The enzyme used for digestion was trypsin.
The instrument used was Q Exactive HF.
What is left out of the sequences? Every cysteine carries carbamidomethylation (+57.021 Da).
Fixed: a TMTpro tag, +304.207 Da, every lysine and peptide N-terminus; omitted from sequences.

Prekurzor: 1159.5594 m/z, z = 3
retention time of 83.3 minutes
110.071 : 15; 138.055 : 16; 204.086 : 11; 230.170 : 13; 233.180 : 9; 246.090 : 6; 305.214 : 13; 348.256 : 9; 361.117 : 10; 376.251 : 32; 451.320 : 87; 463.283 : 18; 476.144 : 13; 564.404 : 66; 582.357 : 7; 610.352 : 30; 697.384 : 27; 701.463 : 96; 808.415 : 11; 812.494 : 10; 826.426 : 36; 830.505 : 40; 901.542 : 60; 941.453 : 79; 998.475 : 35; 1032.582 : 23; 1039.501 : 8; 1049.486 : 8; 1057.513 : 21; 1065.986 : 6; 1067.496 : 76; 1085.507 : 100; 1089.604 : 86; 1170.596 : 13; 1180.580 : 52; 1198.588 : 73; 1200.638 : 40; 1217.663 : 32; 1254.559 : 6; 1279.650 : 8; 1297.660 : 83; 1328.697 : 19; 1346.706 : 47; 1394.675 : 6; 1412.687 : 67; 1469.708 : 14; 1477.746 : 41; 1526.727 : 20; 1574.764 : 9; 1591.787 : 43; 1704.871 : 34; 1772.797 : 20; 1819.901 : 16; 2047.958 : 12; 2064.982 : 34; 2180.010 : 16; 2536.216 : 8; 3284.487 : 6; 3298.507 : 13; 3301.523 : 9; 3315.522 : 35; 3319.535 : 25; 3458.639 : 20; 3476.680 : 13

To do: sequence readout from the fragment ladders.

Charge 3+ and m/z 1159.5594 put the neutral mass of the precursor at 3475.656 Da.

y ladder from the C-terminus, baseline water + proton = 19.018:
y1 451.320: +432.302 = K(+304.21)
y2 564.404: +113.084 = L/I
y3 701.463: +137.059 = H
y4 830.505: +129.042 = E
y5 901.542: +71.037 = A
y6 1032.582: +131.040 = M
y7 1089.604: +57.022 = G
y8 1217.663: +128.059 = Q
y9 1346.706: +129.043 = E
y10 1477.746: +131.040 = M
y11 1591.787: +114.041 = N
y12 1704.871: +113.084 = L/I
y13 1819.901: +115.030 = D
y? 2064.982: +245.081 = a gap that may be M + N (this step gives no order)
y? 2180.010: +115.028 = D
y? 2536.216: +356.206 = a gap (residues unknown)
From the final y ion to the whole peptide (MH+): 940.45 = a gap (residues unknown)

b-ion series, N-terminus onward, starting at 1.007 (a proton):
b1 376.251: +375.244 = A with the terminal +304.21
b2 463.283: +87.032 = S
b3 610.352: +147.069 = F
b4 697.384: +87.032 = S
b5 826.426: +129.042 = E
b6 941.453: +115.027 = D
b7 998.475: +57.022 = G
b8 1085.507: +87.032 = S
b9 1198.588: +113.081 = L/I
b10 1297.660: +99.072 = V
b11 1412.687: +115.027 = D
b12 1469.708: +57.021 = G
b13 1526.727: +57.019 = G
b15 1772.797: +246.070 = a gap that may be D + M (this step gives no order)

Between the cleavages of b 1526.727 and y 1819.901, by the precursor mass: 131.04 = M

The match is the peptide ASFSEDGSLVDGGMDLNMEQGMAEHLK. Its calculated mass is 3475.655 Da. The ladders do not distinguish L from I.

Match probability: 0.99
Fragment annotation: imm. H 110.071, NM internal 246.090, tag ion 305.214, a_1 348.256, DGGM internal 361.117, b_1 376.251, y_1 451.320, b_2 463.283, y_2 564.404, a_3 582.357, b_3 610.352, b_4 697.384, y_3 701.463, b_5-H2O 808.415, y_4-H2O 812.494, b_5 826.426, y_4 830.505, y_5 901.542, b_6 941.453, b_7 998.475, y_6 1032.582, a_8 1057.513, b_8-H2O 1067.496, b_8 1085.507, y_7 1089.604, a_9 1170.596, b_9-H2O 1180.580, b_9 1198.588, y_8-NH3 1200.638, y_8 1217.663, b_10-H2O 1279.650, b_10 1297.660, y_9-H2O 1328.697, y_9 1346.706, b_11-H2O 1394.675, b_11 1412.687, b_12 1469.708, y_10 1477.746, b_13 1526.727, y_11-NH3 1574.764, y_11 1591.787, y_12 1704.871, b_15 1772.797, y_13 1819.901, y_16-NH3 2047.958, y_16 2064.982, y_17 2180.010, y_21 2536.216, precursor 3476.680